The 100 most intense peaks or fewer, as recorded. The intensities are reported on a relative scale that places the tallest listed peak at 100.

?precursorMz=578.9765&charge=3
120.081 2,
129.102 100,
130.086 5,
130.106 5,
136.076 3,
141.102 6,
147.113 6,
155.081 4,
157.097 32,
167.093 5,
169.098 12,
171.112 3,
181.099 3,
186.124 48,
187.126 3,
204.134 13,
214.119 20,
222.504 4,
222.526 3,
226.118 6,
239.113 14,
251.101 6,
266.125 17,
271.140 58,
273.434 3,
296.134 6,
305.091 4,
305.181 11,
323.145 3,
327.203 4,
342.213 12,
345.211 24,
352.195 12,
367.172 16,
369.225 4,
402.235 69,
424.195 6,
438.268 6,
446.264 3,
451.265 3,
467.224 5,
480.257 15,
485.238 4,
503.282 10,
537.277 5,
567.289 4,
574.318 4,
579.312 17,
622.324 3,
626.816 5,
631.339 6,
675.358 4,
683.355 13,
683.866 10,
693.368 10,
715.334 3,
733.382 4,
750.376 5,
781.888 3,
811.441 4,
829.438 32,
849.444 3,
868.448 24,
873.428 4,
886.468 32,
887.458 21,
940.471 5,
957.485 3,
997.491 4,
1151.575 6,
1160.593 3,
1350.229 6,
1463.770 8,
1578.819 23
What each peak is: y1 +K (147.113); y3 +PT (345.211); y4 +T (446.264); y6 +GA (574.318); y7 +T (675.358); y9 +PG (829.438); y10 +Q (957.485); y11 +H(+57.02) (1151.575); y12(2+) +T (626.816); y13(2+) +I (683.355); y15 +NV (1578.819); b2 +GV (157.097); b3 +N (271.140); y1-17 (130.086); y3-18 (327.203); y10-17 (940.471); y11-18(2+) (567.289); b4-18 (352.195); a2 (129.102); internal-PG (155.081); internal-VN-28 (186.124); internal-VN (214.119); internal-QP (226.118); internal-TH(+57.02) (296.134); internal-H(+57.02)Q (323.145); internal-TH(+57.02)Q (424.195); internal-ITH(+57.02)Q (537.277); a2 isotope (130.106); internal-VN-28 isotope (187.126)
Suggested sequence: GVNVITH(+57.02)QPGTGATPTK
Assignment confidence: 0.45
Lower-ranked matches: none in contention

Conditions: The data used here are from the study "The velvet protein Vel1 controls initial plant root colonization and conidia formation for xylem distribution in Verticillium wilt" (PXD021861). Derived from Verticillium dahliae JR2. Conditions of this sample: strain: JR2; material: mycelium; medium: potato dextrose medium; time: 72 h growth; extract: GFP-Trap affinity pull-down. Digest: trypsin. Instrument for these spectra: Q Exactive HF. Multiply charged fragments may be listed at their singly charged m/z, since the data were charge-deconvoluted.